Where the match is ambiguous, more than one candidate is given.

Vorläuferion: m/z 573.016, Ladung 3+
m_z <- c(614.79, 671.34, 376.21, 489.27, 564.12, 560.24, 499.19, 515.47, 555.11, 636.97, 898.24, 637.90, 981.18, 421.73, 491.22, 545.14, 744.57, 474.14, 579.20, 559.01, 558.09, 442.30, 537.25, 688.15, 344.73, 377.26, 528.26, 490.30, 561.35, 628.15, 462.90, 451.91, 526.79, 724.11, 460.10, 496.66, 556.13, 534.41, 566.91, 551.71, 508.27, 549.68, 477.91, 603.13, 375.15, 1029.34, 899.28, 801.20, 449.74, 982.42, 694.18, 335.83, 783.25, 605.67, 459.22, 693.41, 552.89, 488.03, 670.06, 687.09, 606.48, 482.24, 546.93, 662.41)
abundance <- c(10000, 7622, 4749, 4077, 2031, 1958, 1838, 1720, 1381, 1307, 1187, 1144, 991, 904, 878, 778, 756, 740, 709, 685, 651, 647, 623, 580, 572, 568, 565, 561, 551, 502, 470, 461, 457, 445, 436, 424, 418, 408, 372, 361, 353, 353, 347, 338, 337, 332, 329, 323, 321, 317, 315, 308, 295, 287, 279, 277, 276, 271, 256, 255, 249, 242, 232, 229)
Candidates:
  (tmt)-VLLDLDMQAIK(tmt) - 0.99
PTMs: a TMT 6/10/11-plex tag on the N-terminus and a TMT 6/10/11-plex tag on K11; Formula: C72[13C]8H139N15[15N]2O21S; Monoisotopic mass: 1716.0261 Da; Share of listed intensity explained: 58%; Backbone bonds with an ion: 7 of 10; Neutral mass: 1716.026 Da; Order taken from the database: V1-L2, D4-L5, M7-Q8
What each peak is: {"y1": 376.21, "y1 M+1": 377.26, "b2": 442.30, "y2": 489.27, "y2 M+1": 490.30, "b7²⁺ or y7-H2O²⁺": 515.47, "b3": 555.11, "b3 M+1": 556.13, "y3": 560.24, "y3 M+1": 561.35, "b9²⁺": 614.79, "b10²⁺": 671.34, "b5": 783.25, "b6": 898.24, "b6 M+1": 899.28}

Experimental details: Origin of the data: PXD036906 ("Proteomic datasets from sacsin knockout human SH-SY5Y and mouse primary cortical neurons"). Taxon: Mus musculus. Cleaved with trypsin. The fragments were produced by CID. Fragment tolerance: 0.5 m/z.